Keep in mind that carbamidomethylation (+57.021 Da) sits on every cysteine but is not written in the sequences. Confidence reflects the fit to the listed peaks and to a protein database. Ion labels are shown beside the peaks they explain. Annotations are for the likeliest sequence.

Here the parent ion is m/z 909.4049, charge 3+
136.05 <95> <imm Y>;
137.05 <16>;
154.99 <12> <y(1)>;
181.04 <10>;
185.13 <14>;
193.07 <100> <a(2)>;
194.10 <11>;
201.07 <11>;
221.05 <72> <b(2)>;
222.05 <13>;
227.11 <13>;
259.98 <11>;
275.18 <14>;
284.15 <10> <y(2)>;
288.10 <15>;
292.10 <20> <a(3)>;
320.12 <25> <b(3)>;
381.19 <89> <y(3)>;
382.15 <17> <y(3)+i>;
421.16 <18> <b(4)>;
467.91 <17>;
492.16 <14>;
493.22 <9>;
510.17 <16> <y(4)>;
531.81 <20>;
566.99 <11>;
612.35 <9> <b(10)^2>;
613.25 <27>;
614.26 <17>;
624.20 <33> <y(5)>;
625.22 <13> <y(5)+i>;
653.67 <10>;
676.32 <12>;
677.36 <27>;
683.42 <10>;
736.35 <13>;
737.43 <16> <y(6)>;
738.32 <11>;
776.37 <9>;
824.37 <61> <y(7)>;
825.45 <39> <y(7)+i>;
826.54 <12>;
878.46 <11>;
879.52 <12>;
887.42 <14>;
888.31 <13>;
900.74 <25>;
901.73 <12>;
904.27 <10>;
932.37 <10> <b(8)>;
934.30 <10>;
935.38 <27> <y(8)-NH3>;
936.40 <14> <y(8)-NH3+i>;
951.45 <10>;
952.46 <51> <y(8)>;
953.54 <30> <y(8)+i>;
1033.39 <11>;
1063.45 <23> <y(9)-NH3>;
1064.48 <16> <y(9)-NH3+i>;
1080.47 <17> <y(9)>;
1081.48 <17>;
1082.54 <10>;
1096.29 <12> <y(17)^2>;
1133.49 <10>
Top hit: GYVTDMQHYQEMYQQSINEPEK(+8) [confident, 99%]
Calculated monoisotopic mass: 2725.1880 Da
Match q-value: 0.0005
Organism: Saccharomyces cerevisiae
Residues the ladder does not order: G1-Y2, M6-H8, Y9-Q10, E11-Y13

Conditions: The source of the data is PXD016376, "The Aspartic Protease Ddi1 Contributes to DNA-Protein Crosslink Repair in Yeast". The biological source of the sample is Saccharomyces cerevisiae. Digestion protease: trypsin. The spectra come from Orbitrap Fusion, and fragmentation was by HCD. Fragment m/z values are accurate only to about 0.5.